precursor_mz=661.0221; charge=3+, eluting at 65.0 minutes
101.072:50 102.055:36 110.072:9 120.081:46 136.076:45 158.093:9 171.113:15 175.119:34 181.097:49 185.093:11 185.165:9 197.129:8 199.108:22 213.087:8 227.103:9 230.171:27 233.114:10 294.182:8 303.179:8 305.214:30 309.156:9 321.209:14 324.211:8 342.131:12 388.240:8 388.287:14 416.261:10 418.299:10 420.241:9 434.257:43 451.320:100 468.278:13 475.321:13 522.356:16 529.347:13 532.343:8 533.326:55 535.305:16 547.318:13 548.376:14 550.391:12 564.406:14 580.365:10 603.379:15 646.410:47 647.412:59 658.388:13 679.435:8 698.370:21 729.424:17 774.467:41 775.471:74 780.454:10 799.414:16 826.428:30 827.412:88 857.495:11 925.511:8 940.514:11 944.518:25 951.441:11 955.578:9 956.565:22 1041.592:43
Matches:
  [TMTpro]-ETYEIPSQAELIQR, 0.99
Molecular formula: C81[13C]7H142N20[15N]2O29; Precursor error: -2.2 ppm; Precursor neutral mass: 1980.044 Da
Peak annotations: 175.119 = y1, 303.179 = y2, 416.261 = y3, 529.347 = y4, 658.388 = y5, 729.424 = y6, 944.518 = y8, 434.257 = b1, 535.305 = b2, 698.370 = b3, 827.412 = b4, 158.093 = y1-NH3, 420.241 = y7-H2O^2, 799.414 = a4, 101.072 = Q immonium, 102.055 = E immonium, 136.076 = Y immonium, 305.214 = tag ion

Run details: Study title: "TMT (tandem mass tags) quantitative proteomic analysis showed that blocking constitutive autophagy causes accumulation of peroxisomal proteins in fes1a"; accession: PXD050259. The sample was obtained from Arabidopsis thaliana. The sample: material: seedlings; medium: MS solid medium. Protease used: trypsin. The mass spectrometer used was Q Exactive HF, with HCD as the fragmentation method.